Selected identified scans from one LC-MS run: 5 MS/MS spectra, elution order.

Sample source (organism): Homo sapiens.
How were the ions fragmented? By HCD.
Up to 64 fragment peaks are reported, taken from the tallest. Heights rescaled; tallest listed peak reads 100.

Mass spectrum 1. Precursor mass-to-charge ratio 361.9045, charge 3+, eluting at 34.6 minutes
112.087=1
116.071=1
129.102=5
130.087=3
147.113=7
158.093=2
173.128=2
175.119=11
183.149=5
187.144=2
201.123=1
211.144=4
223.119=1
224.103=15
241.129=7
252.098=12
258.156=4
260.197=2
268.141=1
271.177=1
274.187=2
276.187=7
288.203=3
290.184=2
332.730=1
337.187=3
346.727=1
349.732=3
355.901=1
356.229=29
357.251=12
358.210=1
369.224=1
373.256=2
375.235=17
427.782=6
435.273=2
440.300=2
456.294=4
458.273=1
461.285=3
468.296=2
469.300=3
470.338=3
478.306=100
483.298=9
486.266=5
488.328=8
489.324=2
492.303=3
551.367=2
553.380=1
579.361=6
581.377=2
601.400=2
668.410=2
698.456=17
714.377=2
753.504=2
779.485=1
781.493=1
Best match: KTRPLLSIR [99%]
Precursor mass error: -0.7 ppm
Share of listed intensity explained: 62%
Bond coverage: 7 of 8
Protein match: Polycomb group RING finger protein 2 (PCGF2, P35227)
Position in protein: 62-70
Labelled peaks: 478.31 y8++; 356.23 precursor-NH3+++; 375.24 y3; 698.46 y6; 175.12 y1; 579.36 b5-NH3; 427.78 y7++; 183.15 PL-CO internal; 211.14 PL internal; 258.16 TR internal; 469.30 y8-H2O++; 349.73 y6++; 288.20 y2; 290.18 b5-NH3++; 173.13 LS-CO internal; 158.09 y1-NH3; 468.30 TRPL internal; 601.40 y5; 271.18 y2-NH3; 201.12 LS internal; 369.22 b3-NH3; 346.73 b6-NH3++; 355.90 precursor-H2O+++; 779.49 b7-NH3; 358.21 y3-NH3; 112.09 immonium R-NH3

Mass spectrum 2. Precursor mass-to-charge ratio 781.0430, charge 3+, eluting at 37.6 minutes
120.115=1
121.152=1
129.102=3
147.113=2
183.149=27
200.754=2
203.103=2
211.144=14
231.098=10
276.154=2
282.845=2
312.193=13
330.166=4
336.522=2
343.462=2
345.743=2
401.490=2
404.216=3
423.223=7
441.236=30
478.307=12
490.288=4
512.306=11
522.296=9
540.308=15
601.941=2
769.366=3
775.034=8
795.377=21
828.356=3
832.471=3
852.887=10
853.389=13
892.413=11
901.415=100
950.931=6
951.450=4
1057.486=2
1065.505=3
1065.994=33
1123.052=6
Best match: PLTEVPN[+0.9840]GSNEDRGEVLEQEK [90%]
Precursor mass error: -0.4 ppm
Share of listed intensity explained: 85%
Bond coverage: 9 of 20
Protein match: Polycomb group RING finger protein 2 (PCGF2, P35227)
Position in protein: 102-122
Labelled peaks: 901.42 y16++; 1065.99 y19++; 441.24 b4; 183.15 a2; 795.38 y14++; 540.31 b5; 211.14 b2; 312.19 b3; 853.39 y15++ iso1; 892.41 y16-H2O++; 512.31 a5; 852.89 y15++; 231.10 TE internal; 522.30 b5-H2O; 775.03 precursor-H2O+++; 423.22 b4-H2O; 330.17 TEV internal; 404.22 y3; 129.10 y1-H2O; 1057.49 y19-NH3++; 276.15 y2; 203.10 TE-CO internal; 147.11 y1

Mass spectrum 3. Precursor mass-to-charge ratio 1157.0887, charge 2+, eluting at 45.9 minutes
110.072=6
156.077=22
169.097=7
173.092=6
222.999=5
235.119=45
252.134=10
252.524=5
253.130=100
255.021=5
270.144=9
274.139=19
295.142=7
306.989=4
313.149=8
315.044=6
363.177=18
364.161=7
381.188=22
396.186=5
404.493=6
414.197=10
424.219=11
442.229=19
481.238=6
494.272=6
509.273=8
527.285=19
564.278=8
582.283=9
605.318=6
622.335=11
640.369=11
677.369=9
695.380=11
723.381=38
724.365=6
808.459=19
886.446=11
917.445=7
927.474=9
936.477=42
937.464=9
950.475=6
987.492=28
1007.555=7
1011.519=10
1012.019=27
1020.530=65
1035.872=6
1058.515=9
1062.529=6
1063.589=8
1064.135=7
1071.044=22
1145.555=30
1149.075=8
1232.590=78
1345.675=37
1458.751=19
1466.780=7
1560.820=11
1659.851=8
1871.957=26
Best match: TATPAPSQTLISSATYTQIQPH [99%]
Precursor mass error: -0.9 ppm
Share of listed intensity explained: 82%
Bond coverage: 16 of 21
Protein match: Polyhomeotic-like protein 1 (PHC1, P78364)
Position in protein: 356-377
Labelled peaks: 253.13 y2; 1232.59 y11; 1020.53 y19++; 235.12 y2-H2O; 936.48 y17++; 723.38 y6; 1345.68 y12; 1145.56 y10; 987.49 y8; 1012.02 y19-NH3++; 1871.96 y17; 1071.04 y20++; 381.19 y3; 156.08 y1; 527.29 PSQTL internal; 442.23 b5; 1458.75 y13; 274.14 b3; 363.18 y3-H2O; 622.34 y5; 424.22 b5-H2O; 886.45 y7; 640.37 PSQTLI internal; 1011.52 y19-H2O++; 414.20 PSQT internal; 252.13 ATP-H2O internal; 1058.52 y9; 270.14 ATP internal; 927.47 y17-H2O++; 1063.59 b11-H2O; 313.15 PSQ internal; 169.10 PA internal; 295.14 PSQ-H2O internal; 364.16 y3-NH3; 173.09 b2; 494.27 y4; 1062.53 y20-NH3++; 110.07 immonium H; 481.24 PAPSQ internal

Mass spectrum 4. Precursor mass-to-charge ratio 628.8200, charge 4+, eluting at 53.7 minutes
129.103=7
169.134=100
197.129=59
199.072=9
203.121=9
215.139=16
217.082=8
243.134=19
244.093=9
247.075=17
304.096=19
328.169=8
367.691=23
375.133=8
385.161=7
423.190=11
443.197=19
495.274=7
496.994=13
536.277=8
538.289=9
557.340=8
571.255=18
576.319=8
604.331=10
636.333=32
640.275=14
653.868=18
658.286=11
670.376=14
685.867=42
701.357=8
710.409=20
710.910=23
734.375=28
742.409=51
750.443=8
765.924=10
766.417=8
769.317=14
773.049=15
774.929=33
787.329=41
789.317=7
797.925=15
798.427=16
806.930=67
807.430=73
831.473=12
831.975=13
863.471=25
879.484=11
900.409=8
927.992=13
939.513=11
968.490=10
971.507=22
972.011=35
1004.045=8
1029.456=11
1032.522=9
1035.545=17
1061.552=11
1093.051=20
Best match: PVMDGASEIELVFRPHPTLM[+15.9949]EK [99%]
Precursor mass error: +0.3 ppm
Share of listed intensity explained: 89%
Bond coverage: 14 of 21
Protein match: E3 ubiquitin-protein ligase RING2 (RNF2, Q99496)
Position in protein: 218-239
Labelled peaks: 169.13 a2; 807.43 y7-CH4SO; 806.93 y13++; 197.13 b2; 742.41 y12++; 685.87 y11++; 787.33 b8; 972.01 y16++ iso1; 774.93 y13-CH4SO++; 636.33 y10++; 734.38 y6; 863.47 y14++; 367.69 y6++; 710.91 y12-CH4SO++ iso1; 971.51 y16++; 710.41 y12-CH4SO++; 1093.05 y19++; 304.10 MDG internal; 443.20 b4; 243.13 EI internal; 571.26 b6; 653.87 y11-CH4SO++; 247.08 MD internal; 1035.55 y18++; 215.14 TL internal; 798.43 y13-H2O++ iso1; 797.93 y13-H2O++; 640.28 b7-H2O; 769.32 b8-H2O; 670.38 y6-CH4SO; 831.98 y14-CH4SO++ iso1; 927.99 y15++; 831.47 y14-CH4SO++; 1029.46 b10; 939.51 y16-CH4SO++; 658.29 b7; 423.19 y3; 968.49 y8; 604.33 y10-CH4SO++; 244.09 DGA internal; 538.29 y13+++; 199.07 SE-H2O internal; 375.13 MDGA internal; 217.08 SE internal; 328.17 b3; 900.41 b9; 536.28 y4; 129.10 y1-H2O; 495.27 y12+++

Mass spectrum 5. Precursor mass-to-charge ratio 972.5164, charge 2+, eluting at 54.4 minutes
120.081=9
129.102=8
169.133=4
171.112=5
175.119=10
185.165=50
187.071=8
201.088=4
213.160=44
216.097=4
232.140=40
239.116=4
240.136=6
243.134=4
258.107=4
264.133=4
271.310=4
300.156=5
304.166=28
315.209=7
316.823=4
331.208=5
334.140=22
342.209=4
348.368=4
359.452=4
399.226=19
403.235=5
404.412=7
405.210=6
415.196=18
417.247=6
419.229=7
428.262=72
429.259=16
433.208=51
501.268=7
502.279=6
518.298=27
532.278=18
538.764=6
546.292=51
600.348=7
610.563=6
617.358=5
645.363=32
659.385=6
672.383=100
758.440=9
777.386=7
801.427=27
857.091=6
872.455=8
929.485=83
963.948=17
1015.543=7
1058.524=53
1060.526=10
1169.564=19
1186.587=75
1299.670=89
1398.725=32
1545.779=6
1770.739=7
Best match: VIEGFVIQEGAEPFPVGR [99%]
Precursor mass error: +1.5 ppm
Share of listed intensity explained: 81%
Bond coverage: 14 of 17
Protein match: Polyhomeotic-like protein 2 (PHC2, Q8IXK0)
Position in protein: 572-589
Labelled peaks: 672.38 y6; 1299.67 y12; 929.49 y9; 1186.59 y11; 428.26 y4; 1058.52 y10; 546.29 b5; 433.21 EGFV internal; 185.17 a2; 213.16 b2; 232.14 y2; 645.36 b6; 1398.73 y13; 304.17 GFV internal; 518.30 a5; 801.43 y7; 334.14 EGF internal; 1169.56 y11-NH3; 399.23 b4; 175.12 y1; 120.08 immonium F; 758.44 b7; 187.07 EG internal; 872.46 y8; 1015.54 b9; 417.25 GFVI internal; 331.21 y3; 300.16 IEG internal; 258.11 QE internal; 243.13 IE internal; 201.09 AE internal